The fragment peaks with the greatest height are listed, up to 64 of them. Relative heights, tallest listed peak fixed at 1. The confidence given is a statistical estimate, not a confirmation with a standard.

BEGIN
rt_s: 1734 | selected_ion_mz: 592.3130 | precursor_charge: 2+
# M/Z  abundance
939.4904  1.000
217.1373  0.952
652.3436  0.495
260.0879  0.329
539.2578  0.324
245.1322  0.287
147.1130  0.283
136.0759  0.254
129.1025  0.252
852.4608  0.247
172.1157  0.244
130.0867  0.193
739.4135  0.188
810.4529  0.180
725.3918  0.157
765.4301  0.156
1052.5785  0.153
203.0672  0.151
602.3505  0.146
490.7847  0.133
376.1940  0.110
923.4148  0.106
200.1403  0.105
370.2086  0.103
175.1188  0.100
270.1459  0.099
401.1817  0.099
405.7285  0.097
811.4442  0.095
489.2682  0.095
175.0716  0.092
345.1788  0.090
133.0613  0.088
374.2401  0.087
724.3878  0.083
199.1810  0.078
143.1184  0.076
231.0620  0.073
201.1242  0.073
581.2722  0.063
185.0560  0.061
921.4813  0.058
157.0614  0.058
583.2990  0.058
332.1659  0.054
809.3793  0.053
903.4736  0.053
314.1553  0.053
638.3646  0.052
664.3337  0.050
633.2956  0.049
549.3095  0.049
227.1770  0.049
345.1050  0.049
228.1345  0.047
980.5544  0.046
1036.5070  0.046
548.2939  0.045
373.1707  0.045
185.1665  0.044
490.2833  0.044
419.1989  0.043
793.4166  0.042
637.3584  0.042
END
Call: MLSSILYSNR
Confidence: 0.99
Modified residues: none
Formula: C51H86N14O16S
Monoisotopic mass: 1182.6067 Da
Error: +4.0 ppm
Intensity explained: 53%
Bond coverage: 8 of 9
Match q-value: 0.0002
Neutral mass: 1182.611 Da
Cleavage: one end was not made by the enzyme
Peak assignments:
136.0759  immonium Y
157.0614  internal SS-H2O
175.0716  internal SS
175.1188  y1
199.1810  internal IL-CO
201.1242  internal LS
217.1373  a2
227.1770  internal IL
245.1322  b2
314.1553  b3-H2O
332.1659  b3
376.1940  y3
401.1817  b4-H2O
419.1989  b4
539.2578  y4
583.2990  precursor-H2O++
652.3436  y5
765.4301  y6
852.4608  y7
921.4813  y8-H2O
939.4904  y8
1052.5785  y9

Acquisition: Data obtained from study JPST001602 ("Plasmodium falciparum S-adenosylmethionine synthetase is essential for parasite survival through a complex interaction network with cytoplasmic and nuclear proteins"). Proteins were cut into peptides with trypsin. The fragmentation method was HCD.